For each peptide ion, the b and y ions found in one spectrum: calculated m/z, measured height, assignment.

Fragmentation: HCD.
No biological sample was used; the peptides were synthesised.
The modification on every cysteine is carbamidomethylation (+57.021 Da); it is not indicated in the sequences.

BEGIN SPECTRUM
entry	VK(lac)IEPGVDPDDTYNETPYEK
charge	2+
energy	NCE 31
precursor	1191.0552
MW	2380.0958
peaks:
[147.1128]=1 [y1]
[276.1554]=4 [y2]
[300.1918]=100 [b2]
[413.2758]=52 [b3]
[439.2187]=4 [y3]
[536.2715]=25 [y4]
[542.3184]=30 [b4]
[619.3010]=1 [b11++]
[637.3192]=9 [y5]
[639.3712]=1 [b5]
[696.3926]=2 [b6]
[736.3148]=5 [y12++]
[766.3618]=2 [y6]
[793.8283]=1 [y13++]
[795.4611]=6 [b7]
[880.4047]=4 [y7]
[910.4880]=3 [b8]
[920.3996]=27 [y16++]
[984.9209]=2 [y17++]
[1007.5408]=1 [b9]
[1043.4680]=2 [y8]
[1118.0024]=1 [b19++]
[1144.5157]=4 [y9]
[1259.5426]=6 [y10]
[1374.5696]=1 [y11]
[1471.6223]=24 [y12]
[1586.6493]=6 [y13]
[1742.7391]=1 [y15]
[1839.7919]=21 [y16]
[1845.8389]=1 [b16]
END SPECTRUM

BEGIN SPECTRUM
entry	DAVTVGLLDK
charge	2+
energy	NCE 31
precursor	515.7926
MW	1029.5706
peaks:
[147.1128]=100 [y1]
[187.0713]=97 [b2]
[262.1397]=75 [y2]
[286.1397]=23 [b3]
[322.7025]=3 [y6++]
[375.2238]=31 [y3]
[387.1874]=20 [b4]
[486.2558]=1 [b5]
[543.2773]=10 [b6]
[545.3293]=46 [y5]
[644.3978]=26 [y6]
[745.4454]=59 [y7]
[844.5139]=26 [y8]
END SPECTRUM

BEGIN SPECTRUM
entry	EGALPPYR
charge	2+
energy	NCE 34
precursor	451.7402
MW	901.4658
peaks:
[175.1190]=21 [y1]
[187.0713]=13 [b2]
[258.1085]=15 [b3]
[266.6476]=21 [y4++]
[338.1823]=3 [y2]
[435.2350]=26 [y3]
[532.2878]=100 [y4]
[645.3719]=7 [y5]
[716.4090]=4 [y6]
[773.4304]=3 [y7]
END SPECTRUM

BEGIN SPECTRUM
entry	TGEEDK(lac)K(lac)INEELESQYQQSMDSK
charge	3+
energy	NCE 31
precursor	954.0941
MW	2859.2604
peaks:
[147.1128]=33 [y1]
[159.0764]=26 [b2]
[234.1448]=83 [y2]
[284.1258]=12 [y5++]
[288.1190]=11 [b3]
[348.1551]=2 [y6++]
[349.1718]=71 [y3]
[417.1616]=13 [b4]
[466.7140]=3 [b7++]
[480.2122]=53 [y4]
[493.7160]=2 [y8++]
[523.2560]=6 [b8++]
[532.1885]=25 [b5]
[557.7453]=2 [y9++]
[567.2443]=91 [y5]
[580.2775]=17 [b9++]
[644.7988]=36 [b10++]
[665.7827]=8 [y11++]
[695.3029]=66 [y6]
[709.3201]=18 [b11++]
[722.3246]=9 [y12++]
[732.3046]=40 [b6]
[823.3615]=53 [y7]
[908.3887]=1 [y15++]
[932.4207]=81 [b7]
[986.4247]=91 [y8]
[1045.5048]=61 [b8]
[1114.4834]=25 [y9]
[1147.5189]=1 [b18++]
[1159.5477]=22 [b9]
[1201.5154]=100 [y10]
[1256.5552]=2 [b20++]
[1288.5903]=25 [b10]
[1330.5580]=28 [y11]
[1351.6029]=1 [y21++]
[1417.6329]=19 [b11]
[1443.6421]=19 [y12]
[1530.7169]=4 [b12]
[1572.6846]=1 [y13]
[1701.7272]=2 [y14]
END SPECTRUM

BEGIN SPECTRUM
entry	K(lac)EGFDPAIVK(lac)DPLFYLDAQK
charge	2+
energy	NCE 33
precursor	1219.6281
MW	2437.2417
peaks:
[147.1128]=21 [y1]
[275.1714]=9 [y2]
[330.1660]=86 [b2]
[346.2085]=32 [y3]
[387.1874]=66 [b3]
[461.2354]=22 [y4]
[574.3195]=28 [y5]
[649.2828]=48 [b5]
[721.3641]=8 [b12++]
[737.3828]=40 [y6]
[817.3727]=13 [b7]
[884.4512]=30 [y7]
[930.4567]=19 [b8]
[997.5353]=10 [y8]
[1094.5880]=100 [y9]
[1209.6150]=23 [y10]
[1409.7311]=33 [y11]
[1508.7996]=25 [y12]
[1789.9735]=13 [y15]
END SPECTRUM

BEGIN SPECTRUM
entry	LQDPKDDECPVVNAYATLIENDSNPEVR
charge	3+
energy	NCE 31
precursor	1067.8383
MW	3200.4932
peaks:
[175.1190]=28 [y1]
[242.1499]=17 [b2]
[274.1874]=16 [y2]
[357.1768]=29 [b3]
[403.2299]=2 [y3]
[454.2296]=3 [b4]
[500.2827]=76 [y4]
[530.2387]=4 [y9++]
[551.2295]=1 [b9++]
[586.7808]=1 [y10++]
[599.7559]=6 [b10++]
[614.3256]=16 [y5]
[649.2901]=19 [b11++]
[697.3515]=3 [b6]
[698.8243]=1 [b12++]
[701.3577]=19 [y6]
[729.3652]=2 [y13++]
[755.8458]=8 [b13++]
[791.3643]=39 [b14++]
[810.8969]=2 [y14++]
[812.3785]=1 [b7]
[816.3846]=17 [y7]
[872.8960]=12 [b15++]
[903.4368]=1 [y16++]
[908.4146]=4 [b16++]
[930.4276]=32 [y8]
[941.4211]=15 [b8]
[958.9384]=7 [b17++]
[1002.5052]=3 [y18++]
[1015.4804]=1 [b18++]
[1059.4701]=100 [y9]
[1072.0225]=5 [b19++]
[1101.4517]=25 [b9]
[1136.5437]=1 [b20++]
[1172.5542]=69 [y10]
[1195.5682]=1 [y21++]
[1198.5045]=1 [b10]
[1251.0786]=1 [b22++]
[1285.6383]=18 [y11]
[1297.5729]=9 [b11]
[1374.6427]=1 [y24++]
[1386.6859]=20 [y12]
[1396.6414]=12 [b12]
[1423.1691]=1 [y25++]
[1457.7230]=21 [y13]
[1480.6825]=1 [y26++]
[1510.6842]=3 [b13]
[1581.7213]=5 [b14]
[1620.7864]=7 [y14]
[1691.8235]=2 [y15]
[1744.7847]=2 [b15]
[1916.8695]=1 [b17]
END SPECTRUM

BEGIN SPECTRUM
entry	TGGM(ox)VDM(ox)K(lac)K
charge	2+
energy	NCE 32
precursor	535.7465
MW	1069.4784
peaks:
[147.1128]=20 [y1]
[159.0764]=54 [b2]
[216.0979]=44 [b3]
[347.2289]=15 [y2]
[363.1333]=18 [b4]
[428.2012]=8 [y6++]
[456.7119]=12 [y7++]
[485.2226]=14 [y8++]
[494.2643]=35 [y3]
[609.2913]=100 [y4]
[708.3597]=65 [y5]
[855.3951]=10 [y6]
[912.4165]=26 [y7]
[969.4380]=12 [y8]
END SPECTRUM